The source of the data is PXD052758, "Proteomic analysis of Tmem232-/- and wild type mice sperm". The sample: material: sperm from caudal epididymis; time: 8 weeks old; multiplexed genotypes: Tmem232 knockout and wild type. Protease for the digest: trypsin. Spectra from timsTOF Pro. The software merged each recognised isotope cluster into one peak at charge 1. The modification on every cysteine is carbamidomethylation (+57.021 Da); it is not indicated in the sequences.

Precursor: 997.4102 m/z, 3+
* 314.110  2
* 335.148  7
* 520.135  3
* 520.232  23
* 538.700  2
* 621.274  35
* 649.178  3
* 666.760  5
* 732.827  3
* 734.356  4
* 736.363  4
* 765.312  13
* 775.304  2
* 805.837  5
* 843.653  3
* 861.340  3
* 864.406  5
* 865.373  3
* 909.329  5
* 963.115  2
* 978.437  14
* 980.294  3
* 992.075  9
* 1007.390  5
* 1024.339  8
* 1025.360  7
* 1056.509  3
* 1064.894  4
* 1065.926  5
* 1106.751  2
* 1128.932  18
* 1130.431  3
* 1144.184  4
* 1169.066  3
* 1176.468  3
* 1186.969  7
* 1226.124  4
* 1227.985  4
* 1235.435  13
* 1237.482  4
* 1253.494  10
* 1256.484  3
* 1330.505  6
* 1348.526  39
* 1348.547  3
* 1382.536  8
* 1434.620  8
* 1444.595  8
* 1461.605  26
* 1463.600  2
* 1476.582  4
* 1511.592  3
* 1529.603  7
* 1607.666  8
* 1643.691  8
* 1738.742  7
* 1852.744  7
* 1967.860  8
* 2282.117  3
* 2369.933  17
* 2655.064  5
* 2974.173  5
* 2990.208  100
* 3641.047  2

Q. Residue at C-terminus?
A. Arginine (R).

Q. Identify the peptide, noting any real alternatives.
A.
1. KCDCSGNSDPNLIFEDCDEITGQCR - confident, 99%

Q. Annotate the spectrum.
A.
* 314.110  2 [unassigned]
* 335.148  7 [y2]
* 520.135  3 [internal EDCD]
* 520.232  23 [y4]
* 538.700  2 [unassigned]
* 621.274  35 [y5]
* 649.178  3 [unassigned]
* 666.760  5 [unassigned]
* 732.827  3 [unassigned]
* 734.356  4 [y6]
* 736.363  4 [unassigned]
* 765.312  13 [y12++]
* 775.304  2 [unassigned]
* 805.837  5 [unassigned]
* 843.653  3 [unassigned]
* 861.340  3 [unassigned]
* 864.406  5 [unassigned]
* 865.373  3 [unassigned]
* 909.329  5 [b8]
* 963.115  2 [unassigned]
* 978.437  14 [y8]
* 980.294  3 [unassigned]
* 992.075  9 [unassigned]
* 1007.390  5 [unassigned]
* 1024.339  8 [b9]
* 1025.360  7 [unassigned]
* 1056.509  3 [unassigned]
* 1064.894  4 [unassigned]
* 1065.926  5 [unassigned]
* 1106.751  2 [unassigned]
* 1128.932  18 [b19++]
* 1130.431  3 [unassigned]
* 1144.184  4 [unassigned]
* 1169.066  3 [unassigned]
* 1176.468  3 [b20-H2O++]
* 1186.969  7 [unassigned]
* 1226.124  4 [unassigned]
* 1227.985  4 [unassigned]
* 1235.435  13 [b11]
* 1237.482  4 [unassigned]
* 1253.494  10 [y10]
* 1256.484  3 [unassigned]
* 1330.505  6 [b12-H2O]
* 1348.526  39 [b12]
* 1348.547  3 [unassigned]
* 1382.536  8 [y11]
* 1434.620  8 [unassigned]
* 1444.595  8 [b13-NH3]
* 1461.605  26 [b13]
* 1463.600  2 [unassigned]
* 1476.582  4 [unassigned]
* 1511.592  3 [y12-H2O]
* 1529.603  7 [y12]
* 1607.666  8 [unassigned]
* 1643.691  8 [unassigned]
* 1738.742  7 [y14-NH3]
* 1852.744  7 [b16]
* 1967.860  8 [unassigned]
* 2282.117  3 [unassigned]
* 2369.933  17 [b20]
* 2655.064  5 [unassigned]
* 2974.173  5 [unassigned]
* 2990.208  100 [prec]
* 3641.047  2 [unassigned]

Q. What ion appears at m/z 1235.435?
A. The peak at m/z 1235.435 is the ion b11, which here means the first 11 residues (KCDCSGNSDPN), charge 1+.